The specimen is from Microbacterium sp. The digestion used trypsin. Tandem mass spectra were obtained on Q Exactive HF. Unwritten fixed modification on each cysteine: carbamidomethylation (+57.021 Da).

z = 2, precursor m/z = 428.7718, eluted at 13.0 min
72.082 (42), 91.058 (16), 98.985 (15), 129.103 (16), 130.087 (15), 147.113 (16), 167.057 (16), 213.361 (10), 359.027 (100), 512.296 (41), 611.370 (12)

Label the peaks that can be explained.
[(147.113, "y1"), (512.296, "b4"), (611.370, "b5"), (129.103, "y1-H2O"), (130.087, "y1-NH3"), (72.082, "imm V")]

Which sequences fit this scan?
RLNQVVK (0.99)

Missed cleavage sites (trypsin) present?
Total missed: 1 (after R1).

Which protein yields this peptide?
Protein translocase subunit SecA (secA, A0AAJ5V9M0, Microbacterium maritypicum), residues 19 to 25.